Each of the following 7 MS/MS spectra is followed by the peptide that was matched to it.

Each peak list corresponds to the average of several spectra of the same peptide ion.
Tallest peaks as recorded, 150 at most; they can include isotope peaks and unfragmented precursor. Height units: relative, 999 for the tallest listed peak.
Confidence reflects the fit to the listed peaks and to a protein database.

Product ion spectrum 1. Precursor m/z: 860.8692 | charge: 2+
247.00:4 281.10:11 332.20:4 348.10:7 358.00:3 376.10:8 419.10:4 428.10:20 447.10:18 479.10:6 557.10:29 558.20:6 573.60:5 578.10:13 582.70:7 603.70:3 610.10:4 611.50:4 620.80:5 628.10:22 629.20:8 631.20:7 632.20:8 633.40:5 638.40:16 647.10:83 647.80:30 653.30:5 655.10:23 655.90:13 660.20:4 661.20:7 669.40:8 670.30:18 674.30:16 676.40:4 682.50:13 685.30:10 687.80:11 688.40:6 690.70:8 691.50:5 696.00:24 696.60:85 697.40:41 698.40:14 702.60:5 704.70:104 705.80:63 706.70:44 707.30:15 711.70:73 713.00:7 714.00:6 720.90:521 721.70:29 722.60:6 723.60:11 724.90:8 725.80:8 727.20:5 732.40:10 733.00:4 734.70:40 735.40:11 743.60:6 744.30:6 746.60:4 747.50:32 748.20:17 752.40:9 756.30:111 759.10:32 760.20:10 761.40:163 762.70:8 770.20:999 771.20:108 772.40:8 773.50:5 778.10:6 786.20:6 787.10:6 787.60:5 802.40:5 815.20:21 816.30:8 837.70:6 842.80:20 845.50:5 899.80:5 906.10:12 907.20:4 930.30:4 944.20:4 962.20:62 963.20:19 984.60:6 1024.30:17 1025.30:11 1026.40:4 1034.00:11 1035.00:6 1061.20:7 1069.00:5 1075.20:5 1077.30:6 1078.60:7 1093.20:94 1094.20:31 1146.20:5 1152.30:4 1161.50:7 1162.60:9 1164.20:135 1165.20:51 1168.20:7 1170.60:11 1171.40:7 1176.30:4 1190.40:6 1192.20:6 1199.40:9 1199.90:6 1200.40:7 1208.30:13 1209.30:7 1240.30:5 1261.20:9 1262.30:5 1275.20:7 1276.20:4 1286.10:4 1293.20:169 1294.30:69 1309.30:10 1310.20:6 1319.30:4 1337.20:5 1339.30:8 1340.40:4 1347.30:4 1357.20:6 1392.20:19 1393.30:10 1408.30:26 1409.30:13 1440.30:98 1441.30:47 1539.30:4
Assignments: y3 at 428.10, y4 at 557.10, y4+i at 558.20, y5 at 628.10, y5+i at 629.20, b12^2 at 647.10, b13^2 at 720.90, y13-H2O^2 at 734.70, y6 at 759.10, y6+i at 760.20, b14-H2O^2 at 761.40, b14^2 at 770.20, b8 at 815.20, b8+i at 816.30, b9 at 962.20, b9+i at 963.20, b10 at 1093.20, b10+i at 1094.20, b11 at 1164.20, b11+i at 1165.20, b12 at 1293.20, b12+i at 1294.30, b13 at 1440.30, b13+i at 1441.30
Possible sequences:
1) SFEAGHDAFMAEFVY [0.99]
PTMs: none
Theoretical neutral mass: 1719.7239 Da
Source protein: Albumin (ALB, P19121)
Residues whose order the peaks leave open: S1-A8

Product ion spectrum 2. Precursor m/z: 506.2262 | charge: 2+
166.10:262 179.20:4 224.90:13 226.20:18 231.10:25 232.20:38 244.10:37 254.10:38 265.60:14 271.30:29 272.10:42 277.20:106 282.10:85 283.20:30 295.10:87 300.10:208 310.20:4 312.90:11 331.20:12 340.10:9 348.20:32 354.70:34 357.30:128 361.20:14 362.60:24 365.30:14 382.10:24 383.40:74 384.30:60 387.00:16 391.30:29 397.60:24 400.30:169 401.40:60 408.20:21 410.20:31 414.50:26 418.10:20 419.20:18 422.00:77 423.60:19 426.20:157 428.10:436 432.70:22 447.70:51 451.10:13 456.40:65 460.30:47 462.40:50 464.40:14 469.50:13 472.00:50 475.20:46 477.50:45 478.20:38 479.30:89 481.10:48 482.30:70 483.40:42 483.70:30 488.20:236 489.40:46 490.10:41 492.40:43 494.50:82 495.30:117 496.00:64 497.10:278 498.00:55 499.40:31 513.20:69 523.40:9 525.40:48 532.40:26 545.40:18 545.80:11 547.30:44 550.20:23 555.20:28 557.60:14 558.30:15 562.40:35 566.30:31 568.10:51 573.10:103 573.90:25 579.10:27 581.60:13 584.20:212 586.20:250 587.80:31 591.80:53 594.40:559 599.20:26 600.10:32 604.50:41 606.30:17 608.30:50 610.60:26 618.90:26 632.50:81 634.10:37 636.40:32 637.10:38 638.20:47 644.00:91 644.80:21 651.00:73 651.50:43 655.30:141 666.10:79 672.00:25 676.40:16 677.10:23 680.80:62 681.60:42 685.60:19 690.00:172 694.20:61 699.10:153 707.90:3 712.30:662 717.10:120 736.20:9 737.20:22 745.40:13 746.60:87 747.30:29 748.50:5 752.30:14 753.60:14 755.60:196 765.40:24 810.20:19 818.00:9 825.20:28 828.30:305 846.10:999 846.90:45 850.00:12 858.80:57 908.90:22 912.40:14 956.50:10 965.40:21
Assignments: y1 at 166.10, a3 at 272.10, y2-H2O at 277.20, b3-H2O at 282.10, y2 at 295.10, b3 at 300.10, b4 at 357.30, b5-H2O at 410.20, y3 at 426.20, b5 at 428.10, y4-H2O at 495.30, p-H2O^2 at 497.10, y4 at 513.20, y5 at 584.20, b7 at 586.20, y6 at 655.30, y7 at 712.30, b8 at 717.10, b9-H2O at 828.30, b9 at 846.10, b9+i at 846.90
Possible sequences:
1) (ac)-GSIGAASMEF [0.99]
PTMs: acetylation on the N-terminus
Theoretical neutral mass: 1010.4379 Da
Source protein: Ovalbumin (SERPINB14, P01012)
Residues whose order the peaks leave open: G1-I3

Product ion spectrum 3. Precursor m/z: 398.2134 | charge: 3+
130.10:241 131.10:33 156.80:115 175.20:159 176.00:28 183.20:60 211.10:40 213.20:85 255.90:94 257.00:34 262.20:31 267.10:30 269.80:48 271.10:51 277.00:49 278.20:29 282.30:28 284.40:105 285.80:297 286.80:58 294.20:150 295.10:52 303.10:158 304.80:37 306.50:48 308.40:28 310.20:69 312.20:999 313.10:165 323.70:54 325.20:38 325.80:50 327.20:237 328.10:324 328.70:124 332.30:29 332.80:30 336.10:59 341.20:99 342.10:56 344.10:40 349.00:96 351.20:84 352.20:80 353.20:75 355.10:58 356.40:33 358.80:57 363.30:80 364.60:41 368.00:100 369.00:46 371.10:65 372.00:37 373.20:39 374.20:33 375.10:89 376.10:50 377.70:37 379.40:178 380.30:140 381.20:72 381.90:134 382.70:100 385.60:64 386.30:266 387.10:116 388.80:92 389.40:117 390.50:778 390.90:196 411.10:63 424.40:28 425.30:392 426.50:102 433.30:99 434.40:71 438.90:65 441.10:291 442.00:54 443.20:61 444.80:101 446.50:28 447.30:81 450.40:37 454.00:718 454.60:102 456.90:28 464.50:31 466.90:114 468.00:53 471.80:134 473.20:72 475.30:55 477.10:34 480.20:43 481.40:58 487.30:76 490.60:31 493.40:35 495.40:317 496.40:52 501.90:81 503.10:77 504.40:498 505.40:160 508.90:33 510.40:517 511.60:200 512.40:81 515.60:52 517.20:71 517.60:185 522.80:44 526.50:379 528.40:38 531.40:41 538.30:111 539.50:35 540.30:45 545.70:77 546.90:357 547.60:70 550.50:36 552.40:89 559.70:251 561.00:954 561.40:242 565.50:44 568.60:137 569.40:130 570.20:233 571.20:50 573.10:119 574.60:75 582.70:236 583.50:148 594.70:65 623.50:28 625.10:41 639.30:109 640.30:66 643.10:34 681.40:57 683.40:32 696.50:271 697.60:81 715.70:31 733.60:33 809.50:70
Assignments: y1 at 175.20, b6^2 at 285.80, y2-H2O at 294.20, y2 at 312.20, y7^2 at 390.50, y3 at 425.30, y9^2 at 504.40, y10^2 at 561.40, b6 at 570.20, b6+i at 571.20
Possible sequences:
1) ANMPVGTPIHR [0.99]
PTMs: none
Theoretical neutral mass: 1191.6183 Da
Residues whose order the peaks leave open: M3-P4, V5-G6, T7-P8

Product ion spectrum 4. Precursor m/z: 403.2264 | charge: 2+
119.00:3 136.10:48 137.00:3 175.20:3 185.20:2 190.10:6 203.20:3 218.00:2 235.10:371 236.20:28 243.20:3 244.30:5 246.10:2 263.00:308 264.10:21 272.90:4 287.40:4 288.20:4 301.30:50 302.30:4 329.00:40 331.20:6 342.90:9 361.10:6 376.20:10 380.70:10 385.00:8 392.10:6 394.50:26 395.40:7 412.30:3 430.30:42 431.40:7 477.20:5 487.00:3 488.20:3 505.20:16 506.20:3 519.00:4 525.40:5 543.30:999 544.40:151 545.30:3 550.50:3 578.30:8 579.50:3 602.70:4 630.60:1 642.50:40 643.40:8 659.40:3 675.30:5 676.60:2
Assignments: a2 at 235.10, b2 at 263.00, y3 at 301.30, p-H2O^2 at 394.50, y4 at 430.30, y4+i at 431.40, y5 at 543.30, y5+i at 544.40, y6 at 642.50, y6+i at 643.40
Possible sequences:
1) YVLEGPK [0.99]
PTMs: none
Theoretical neutral mass: 804.4382 Da
Residues whose order the peaks leave open: G5-K7

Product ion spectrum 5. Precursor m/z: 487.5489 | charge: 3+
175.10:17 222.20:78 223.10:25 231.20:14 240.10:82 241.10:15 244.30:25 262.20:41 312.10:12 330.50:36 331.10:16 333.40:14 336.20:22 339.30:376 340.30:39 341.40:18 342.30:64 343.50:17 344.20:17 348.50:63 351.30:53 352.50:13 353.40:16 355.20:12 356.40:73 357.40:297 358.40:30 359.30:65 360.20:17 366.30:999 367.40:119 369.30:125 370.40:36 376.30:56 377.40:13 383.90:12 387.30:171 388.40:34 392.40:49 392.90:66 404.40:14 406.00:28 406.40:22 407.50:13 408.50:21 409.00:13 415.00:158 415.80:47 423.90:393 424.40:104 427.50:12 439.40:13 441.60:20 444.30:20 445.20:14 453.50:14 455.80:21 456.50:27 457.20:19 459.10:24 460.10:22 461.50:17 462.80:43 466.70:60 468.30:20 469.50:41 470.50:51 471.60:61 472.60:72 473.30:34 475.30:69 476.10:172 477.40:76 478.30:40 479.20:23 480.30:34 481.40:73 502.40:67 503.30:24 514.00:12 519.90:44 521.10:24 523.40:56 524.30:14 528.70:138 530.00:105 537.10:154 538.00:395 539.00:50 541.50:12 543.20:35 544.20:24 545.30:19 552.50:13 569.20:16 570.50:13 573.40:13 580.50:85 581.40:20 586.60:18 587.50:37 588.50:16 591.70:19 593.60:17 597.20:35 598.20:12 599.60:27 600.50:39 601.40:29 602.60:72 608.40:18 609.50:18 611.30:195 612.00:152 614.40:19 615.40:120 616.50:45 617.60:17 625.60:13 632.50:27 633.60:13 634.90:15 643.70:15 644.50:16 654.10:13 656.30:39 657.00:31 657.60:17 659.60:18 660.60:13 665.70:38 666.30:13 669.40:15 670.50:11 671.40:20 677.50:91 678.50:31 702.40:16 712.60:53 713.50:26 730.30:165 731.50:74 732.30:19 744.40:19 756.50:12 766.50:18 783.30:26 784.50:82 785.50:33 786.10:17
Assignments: b3-H2O at 240.10, y6^2 at 366.30, b4-H2O at 369.30, b4-H2O+i at 370.40, b4 at 387.30, b4+i at 388.40, y9^2 at 538.00, b11-H2O^2 at 580.50, b7 at 730.30
Possible sequences:
1) GLSEDEVDSNMHK [0.98]
PTMs: none
Theoretical neutral mass: 1459.6249 Da
Residues whose order the peaks leave open: G1-E4, D5-V7, D8-K13

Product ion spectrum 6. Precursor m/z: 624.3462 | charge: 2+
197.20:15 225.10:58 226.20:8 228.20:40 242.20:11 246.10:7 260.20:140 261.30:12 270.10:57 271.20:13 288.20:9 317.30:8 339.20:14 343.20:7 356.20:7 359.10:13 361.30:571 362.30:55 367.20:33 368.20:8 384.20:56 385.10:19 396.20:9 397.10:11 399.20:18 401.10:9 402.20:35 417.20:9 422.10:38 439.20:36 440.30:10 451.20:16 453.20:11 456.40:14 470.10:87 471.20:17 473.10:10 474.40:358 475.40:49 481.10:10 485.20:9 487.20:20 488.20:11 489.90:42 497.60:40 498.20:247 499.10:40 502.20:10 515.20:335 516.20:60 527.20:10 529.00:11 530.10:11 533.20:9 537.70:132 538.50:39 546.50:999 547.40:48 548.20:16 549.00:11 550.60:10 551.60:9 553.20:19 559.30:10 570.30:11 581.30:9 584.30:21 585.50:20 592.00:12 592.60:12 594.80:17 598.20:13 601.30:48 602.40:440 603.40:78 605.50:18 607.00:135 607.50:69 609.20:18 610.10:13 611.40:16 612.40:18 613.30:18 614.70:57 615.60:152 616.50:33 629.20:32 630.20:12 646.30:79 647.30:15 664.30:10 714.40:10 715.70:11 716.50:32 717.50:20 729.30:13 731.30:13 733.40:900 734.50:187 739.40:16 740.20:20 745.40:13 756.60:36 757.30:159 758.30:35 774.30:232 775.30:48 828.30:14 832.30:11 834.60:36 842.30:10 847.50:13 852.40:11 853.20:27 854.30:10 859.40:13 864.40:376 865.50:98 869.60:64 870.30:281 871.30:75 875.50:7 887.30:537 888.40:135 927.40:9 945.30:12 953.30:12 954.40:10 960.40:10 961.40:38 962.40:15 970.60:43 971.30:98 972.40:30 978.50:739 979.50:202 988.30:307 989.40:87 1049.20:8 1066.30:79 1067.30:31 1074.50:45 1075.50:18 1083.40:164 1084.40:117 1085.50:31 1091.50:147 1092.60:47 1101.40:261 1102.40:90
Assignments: y2 at 260.20, b3 at 270.10, y3 at 361.30, y3+i at 362.30, b4 at 384.20, b4+i at 385.10, y4 at 474.40, y4+i at 475.40, a5 at 487.20, y8^2 at 489.90, b5-NH3 at 498.20, b5-NH3+i at 499.10, b5 at 515.20, b5+i at 516.20, y9^2 at 546.50, y5-H2O at 584.30, y5 at 602.40, y5+i at 603.40, p-H2O^2 at 615.60, b6-NH3 at 629.20, b6-NH3+i at 630.20, b6 at 646.30, b6+i at 647.30, y6 at 733.40, y6+i at 734.50, b7-NH3 at 757.30, b7-NH3+i at 758.30, b7 at 774.30, b7+i at 775.30, y7 at 864.40, y7+i at 865.50, b8-NH3 at 870.30, b8-NH3+i at 871.30, b8 at 887.30, b8+i at 888.40, y8-NH3 at 961.40, y8-NH3+i at 962.40, b9-NH3 at 971.30, b9-NH3+i at 972.40, y8 at 978.50, y8+i at 979.50, b9 at 988.30, b9+i at 989.40, y9-NH3 at 1074.50, y9-NH3+i at 1075.50, b10-H2O at 1083.40, b10-H2O+i at 1084.40, y9 at 1091.50, y9+i at 1092.60, b10 at 1101.40, b10+i at 1102.40
Possible sequences:
1) GVLNMMQITIK [0.99]
PTMs: none
Theoretical neutral mass: 1246.6778 Da
Residues whose order the peaks leave open: G1-V2

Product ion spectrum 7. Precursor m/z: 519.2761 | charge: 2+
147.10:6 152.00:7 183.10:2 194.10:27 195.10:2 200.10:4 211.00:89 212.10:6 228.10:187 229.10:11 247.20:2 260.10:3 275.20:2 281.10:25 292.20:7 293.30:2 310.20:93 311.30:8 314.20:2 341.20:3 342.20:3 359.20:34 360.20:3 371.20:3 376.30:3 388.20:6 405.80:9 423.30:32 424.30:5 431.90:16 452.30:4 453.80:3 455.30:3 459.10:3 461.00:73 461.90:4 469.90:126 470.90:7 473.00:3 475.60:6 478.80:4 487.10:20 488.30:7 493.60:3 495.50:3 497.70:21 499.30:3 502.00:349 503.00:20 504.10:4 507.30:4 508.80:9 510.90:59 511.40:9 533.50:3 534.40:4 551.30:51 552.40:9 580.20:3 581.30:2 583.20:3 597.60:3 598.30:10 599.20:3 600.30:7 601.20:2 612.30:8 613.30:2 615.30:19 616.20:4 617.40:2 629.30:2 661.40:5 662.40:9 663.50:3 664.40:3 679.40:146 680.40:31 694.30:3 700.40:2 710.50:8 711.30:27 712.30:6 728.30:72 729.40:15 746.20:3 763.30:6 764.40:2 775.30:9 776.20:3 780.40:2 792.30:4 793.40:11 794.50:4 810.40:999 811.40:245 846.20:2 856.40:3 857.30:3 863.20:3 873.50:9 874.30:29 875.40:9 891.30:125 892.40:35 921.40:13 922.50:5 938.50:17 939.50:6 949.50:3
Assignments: b2-NH3 at 211.00, b2 at 228.10, y2 at 310.20, b3 at 359.20, b3+i at 360.20, y3 at 423.30, y3+i at 424.30, y7^2 at 469.90, y4 at 551.30, y4+i at 552.40, y5 at 679.40, y5+i at 680.40, b6-NH3 at 711.30, b6-NH3+i at 712.30, b6 at 728.30, b6+i at 729.40, y6 at 810.40, y6+i at 811.40, b7-NH3 at 874.30, b7-NH3+i at 875.40, b7 at 891.30, b7+i at 892.40
Possible sequences:
1) VQMQQLYK [0.99]
PTMs: none
Theoretical neutral mass: 1036.5376 Da
Source protein: Apolipoprotein B (APOB, P11682)
Residues whose order the peaks leave open: none

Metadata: The sample comes from Gallus gallus. MS2 fragmentation method: CID. Low-resolution MS/MS; allow 0.5 m/z on fragment masses.